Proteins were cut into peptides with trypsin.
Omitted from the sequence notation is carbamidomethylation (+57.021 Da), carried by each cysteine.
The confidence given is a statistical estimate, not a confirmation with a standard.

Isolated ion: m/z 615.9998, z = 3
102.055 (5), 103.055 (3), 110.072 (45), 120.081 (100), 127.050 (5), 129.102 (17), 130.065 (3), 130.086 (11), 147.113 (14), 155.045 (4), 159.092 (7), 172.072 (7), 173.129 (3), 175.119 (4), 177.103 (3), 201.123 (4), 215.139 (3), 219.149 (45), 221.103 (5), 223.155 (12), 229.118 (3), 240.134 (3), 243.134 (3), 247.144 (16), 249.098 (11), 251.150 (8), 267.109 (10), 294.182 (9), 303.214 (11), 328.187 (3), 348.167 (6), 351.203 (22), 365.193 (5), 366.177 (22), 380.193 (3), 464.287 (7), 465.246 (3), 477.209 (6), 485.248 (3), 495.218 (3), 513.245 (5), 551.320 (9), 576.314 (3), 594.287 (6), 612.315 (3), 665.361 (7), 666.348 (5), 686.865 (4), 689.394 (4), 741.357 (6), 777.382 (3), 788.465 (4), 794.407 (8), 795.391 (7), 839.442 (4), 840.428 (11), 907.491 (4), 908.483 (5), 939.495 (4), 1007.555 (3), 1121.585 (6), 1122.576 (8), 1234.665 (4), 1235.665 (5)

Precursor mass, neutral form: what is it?
The value is 1844.978 Da, the product of (m/z − 1.00728) and 3.

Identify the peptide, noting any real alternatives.
VFVEHIDVLENSLGFK [0.99]

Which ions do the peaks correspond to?
imm. E: 102.055
imm. H: 110.072
imm. F: 120.081
y1-H2O: 129.102
y1-NH3: 130.086
y1: 147.113
int. SL-CO: 173.129
int. SL: 201.123
int. LE-CO: 215.139
a2: 219.149
int. HI-CO: 223.155
int. VE: 229.118
int. LE: 243.134
b2: 247.144
int. EH-H2O: 249.098
int. HI: 251.150
int. EH: 267.109
y2: 294.182
int. IDV: 328.187
int. VEH-H2O: 348.167
y3: 351.203
int. VEH: 366.177
int. EHI: 380.193
y4: 464.287
int. HIDV: 465.246
int. EHID: 495.218
int. FVEH: 513.245
y5: 551.320
b5: 612.315
y6: 665.361
y7-NH3: 777.382
y7: 794.407
b7: 840.428
y8: 907.491
b8: 939.495
y10: 1121.585
y11: 1234.665
y11 iso1: 1235.665

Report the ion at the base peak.
m/z 120.081 represents imm. F, namely the immonium ion of phenylalanine.

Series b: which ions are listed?
b2, b5, b7 and b8.

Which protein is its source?
Lipocalin/cytosolic fatty-acid binding domain-containing protein (Mup4-ps5, M0R620), residues 58 to 73.

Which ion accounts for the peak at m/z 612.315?
The peak at m/z 612.315 belongs to b5, i.e. the first 5 residues (VFVEH), charge 1+.